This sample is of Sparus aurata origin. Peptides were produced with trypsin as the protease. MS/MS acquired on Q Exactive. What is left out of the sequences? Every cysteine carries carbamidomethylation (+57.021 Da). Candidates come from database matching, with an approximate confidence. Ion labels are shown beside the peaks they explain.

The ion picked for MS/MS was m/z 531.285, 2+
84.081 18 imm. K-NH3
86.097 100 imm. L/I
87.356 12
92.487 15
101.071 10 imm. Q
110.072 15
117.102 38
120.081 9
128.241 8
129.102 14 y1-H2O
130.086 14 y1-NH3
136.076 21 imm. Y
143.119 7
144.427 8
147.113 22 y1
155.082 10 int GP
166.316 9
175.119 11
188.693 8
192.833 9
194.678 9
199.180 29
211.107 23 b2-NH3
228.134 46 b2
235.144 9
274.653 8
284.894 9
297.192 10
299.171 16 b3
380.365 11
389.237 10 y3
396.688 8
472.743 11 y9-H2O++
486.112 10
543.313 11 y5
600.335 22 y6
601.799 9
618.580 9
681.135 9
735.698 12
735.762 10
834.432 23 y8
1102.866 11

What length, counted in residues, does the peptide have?
The peptide is 10 residues long.

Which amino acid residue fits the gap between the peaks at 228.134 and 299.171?
The gap is 71.037, which matches alanine (A), residue mass 71.037.

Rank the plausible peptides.
VQAYGPGLEK (secure)

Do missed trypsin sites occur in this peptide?
Zero.

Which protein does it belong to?
Filamin B (FLNB, A0A671XTP3), residues 661 to 670.

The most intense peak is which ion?
The peak at m/z 86.097 belongs to imm. L/I, i.e. the immonium ion of leucine or isoleucine.

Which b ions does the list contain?
b2 and b3.